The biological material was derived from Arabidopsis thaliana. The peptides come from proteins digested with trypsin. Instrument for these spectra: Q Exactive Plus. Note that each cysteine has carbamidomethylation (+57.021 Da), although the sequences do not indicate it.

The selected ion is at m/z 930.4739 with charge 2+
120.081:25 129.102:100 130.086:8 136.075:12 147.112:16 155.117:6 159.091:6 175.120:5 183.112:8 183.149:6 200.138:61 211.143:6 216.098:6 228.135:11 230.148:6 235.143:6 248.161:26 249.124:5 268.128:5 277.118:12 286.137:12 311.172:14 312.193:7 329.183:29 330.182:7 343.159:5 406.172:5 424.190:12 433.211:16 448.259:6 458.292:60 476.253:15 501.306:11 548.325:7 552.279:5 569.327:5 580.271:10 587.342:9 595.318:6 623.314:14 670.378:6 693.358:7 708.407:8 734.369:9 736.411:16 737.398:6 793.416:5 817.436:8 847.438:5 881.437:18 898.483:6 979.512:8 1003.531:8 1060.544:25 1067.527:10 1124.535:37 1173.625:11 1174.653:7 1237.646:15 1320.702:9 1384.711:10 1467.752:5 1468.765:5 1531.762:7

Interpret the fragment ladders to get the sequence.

Charge 2+ and m/z 930.4739 put the neutral mass of the precursor at 1858.933 Da.

y series (read from the C-terminus; start 19.018, water plus a proton):
y1 147.112: +128.094 = K
y2 248.161: +101.049 = T
y4 458.292: +210.131 = tentatively L/I + P, order unknown
y5 587.342: +129.050 = E
y6 734.369: +147.027 = M(+15.99)
y7 881.437: +147.068 = F
y8 1067.527: +186.090 = W
y9 1124.535: +57.008 = G
y? 1531.762: +407.227 = an open gap
Between the last y ion and the whole peptide (MH+): 328.18 = an open gap

b ladder, starting at 1.007 for a proton, read from the N-terminus:
b2 200.138: +199.131 = tentatively A + K, order unknown
b3 329.183: +129.045 = E
b4 476.253: +147.070 = F
b5 623.314: +147.061 = F
b6 736.411: +113.097 = L/I
b7 793.416: +57.005 = G
b8 979.512: +186.096 = W

Reading, N- to C-terminus: [199.131]EFFLGWFM[Oxidation]E[210.131]TK (unresolved stretches are given as masses). Any L could be I.

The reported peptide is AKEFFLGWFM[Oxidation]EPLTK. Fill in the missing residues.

- AK: calculated 199.132, observed 199.131
- PL: calculated 210.137, observed 210.131
Total: 1858.933 Da calculated, 1858.933 Da from the precursor.

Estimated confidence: firm
Identified fragments: 147.112 = y1 | 248.161 = y2 | 458.292 = y4 | 587.342 = y5 | 734.369 = y6 | 881.437 = y7 | 1067.527 = y8 | 1124.535 = y9 | 1237.646 = y10 | 1384.711 = y11 | 1531.762 = y12 | 200.138 = b2 | 329.183 = b3 | 476.253 = b4 | 623.314 = b5 | 736.411 = b6 | 793.416 = b7 | 979.512 = b8 | 129.102 = y1-H2O | 130.086 = y1-NH3 | 230.148 = y2-H2O | 569.327 = y5-H2O | 670.378 = y6-CH4SO | 1060.544 = y9-CH4SO | 1173.625 = y10-CH4SO | 1320.702 = y11-CH4SO | 183.112 = b2-NH3 | 311.172 = b3-H2O | 708.407 = a6 | 183.149 = int. PL-CO | 211.143 = int. PL | 249.124 = int. EF-CO | 277.118 = int. EF | 312.193 = int. PLT | 424.190 = int. EFF | 552.279 = int. KEFF | 120.081 = Imm-F | 159.091 = Imm-W